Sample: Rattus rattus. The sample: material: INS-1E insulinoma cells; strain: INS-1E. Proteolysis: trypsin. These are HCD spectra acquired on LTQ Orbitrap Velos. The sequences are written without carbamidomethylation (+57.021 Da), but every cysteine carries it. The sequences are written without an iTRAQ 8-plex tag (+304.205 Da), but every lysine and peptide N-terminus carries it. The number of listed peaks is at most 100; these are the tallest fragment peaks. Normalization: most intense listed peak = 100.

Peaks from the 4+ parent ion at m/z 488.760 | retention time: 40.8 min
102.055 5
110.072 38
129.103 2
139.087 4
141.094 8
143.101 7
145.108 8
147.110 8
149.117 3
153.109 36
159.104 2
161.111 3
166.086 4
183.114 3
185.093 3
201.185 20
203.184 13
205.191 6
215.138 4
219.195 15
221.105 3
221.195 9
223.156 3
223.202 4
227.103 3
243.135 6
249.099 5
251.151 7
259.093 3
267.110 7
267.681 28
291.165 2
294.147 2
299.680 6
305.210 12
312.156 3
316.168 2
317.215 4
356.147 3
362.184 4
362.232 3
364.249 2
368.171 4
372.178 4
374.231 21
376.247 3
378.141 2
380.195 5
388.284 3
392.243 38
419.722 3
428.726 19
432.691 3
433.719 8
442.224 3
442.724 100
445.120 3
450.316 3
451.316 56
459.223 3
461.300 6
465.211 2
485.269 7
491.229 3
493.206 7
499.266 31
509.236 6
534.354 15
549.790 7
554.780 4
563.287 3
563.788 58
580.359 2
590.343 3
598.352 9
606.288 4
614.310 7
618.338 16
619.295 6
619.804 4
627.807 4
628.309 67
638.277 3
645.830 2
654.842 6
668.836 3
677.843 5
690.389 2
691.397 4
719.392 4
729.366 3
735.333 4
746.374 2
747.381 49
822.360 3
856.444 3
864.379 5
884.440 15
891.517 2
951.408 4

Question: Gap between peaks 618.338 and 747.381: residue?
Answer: Here the gap is 129.043, a match for glutamate (E) with its residue mass of 129.043.

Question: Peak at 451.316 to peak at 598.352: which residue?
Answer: Observed 147.036, residue mass 147.035, matched to methionine (M) with oxidation.

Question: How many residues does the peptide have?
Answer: 11 residues in total.

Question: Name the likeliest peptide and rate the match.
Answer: SPEEHLEEVM[+15.9949]K
Confidence: 99%

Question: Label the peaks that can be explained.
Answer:
ion	m/z
y1 +K	451.316
y2 +M[+15.9949]	598.352
y2^2	299.680
b1 +S	392.243
b3 +PE	618.338
b4 +E	747.381
b5 +H	884.440
b5^2	442.724
b6^2 +L	499.266
b7^2 +E	563.788
b8^2 +E	628.309
b9^2 +V	677.843
y2-64	534.354
y2-64^2	267.681
y2-17^2	291.165
y5-64	891.517
b4-18	729.366
b5-18^2	433.719
b7-18^2	554.780
b9-18^2	668.836
a1	364.249
a2	461.300
a3	590.343
a4	719.392
a5	856.444
LE-28 internal	215.138
HL-28 internal	223.156
PE internal	227.103
LE internal	243.135
EH-18 internal	249.099
HL internal	251.151
EE internal	259.093
EH internal	267.110
PEE internal	356.147
EHL-18 internal	362.184
LEE internal	372.178
EHL internal	380.195
PEEH internal	493.206
EEHL internal	509.236
PEEHL internal	606.288
PEEHLE internal	735.333
E immonium	102.055
H immonium	110.072
intact tag	305.210

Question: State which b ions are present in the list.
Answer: b1, b3, b4, b5, b6, b7, b8 and b9.